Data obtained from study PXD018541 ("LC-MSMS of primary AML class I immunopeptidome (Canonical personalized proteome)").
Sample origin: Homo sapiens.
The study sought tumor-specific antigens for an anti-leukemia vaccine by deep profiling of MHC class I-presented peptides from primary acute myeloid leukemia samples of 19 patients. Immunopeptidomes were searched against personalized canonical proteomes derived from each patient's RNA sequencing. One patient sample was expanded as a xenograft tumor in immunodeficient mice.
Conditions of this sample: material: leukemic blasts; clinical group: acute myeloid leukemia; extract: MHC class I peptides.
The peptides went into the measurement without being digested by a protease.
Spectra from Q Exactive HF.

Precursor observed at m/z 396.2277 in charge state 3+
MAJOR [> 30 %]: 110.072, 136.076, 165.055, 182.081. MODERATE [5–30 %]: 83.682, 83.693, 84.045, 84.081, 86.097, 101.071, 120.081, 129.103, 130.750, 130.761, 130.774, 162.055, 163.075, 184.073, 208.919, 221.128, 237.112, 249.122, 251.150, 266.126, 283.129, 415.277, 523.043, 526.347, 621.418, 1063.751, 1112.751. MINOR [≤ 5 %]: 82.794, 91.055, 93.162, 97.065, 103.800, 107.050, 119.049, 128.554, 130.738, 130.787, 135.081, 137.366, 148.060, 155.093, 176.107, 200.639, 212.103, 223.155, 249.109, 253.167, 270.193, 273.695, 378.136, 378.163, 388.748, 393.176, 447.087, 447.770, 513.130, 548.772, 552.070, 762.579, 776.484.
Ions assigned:
136.076 imm(Y)
182.081 y1
110.072 imm(H)
84.081 imm(K-NH3)
86.097 imm(L/I)
84.045 imm(Q-NH3)
101.071 imm(Q)
283.129 y2
621.418 b5-H2O
526.347 b4
266.126 int(HQ)
251.150 int(IH)
270.193 b2
776.484 b6
388.748 b6++
253.167 b2-NH3
393.176 y3-H2O
223.155 int(IH-CO)
Candidates, best first:
* LRQKIHQTY [almost certain]
Modified residues: none
Share of listed intensity explained: 53%
Order taken from the database: L1-R2, Q3-K4, I5-H6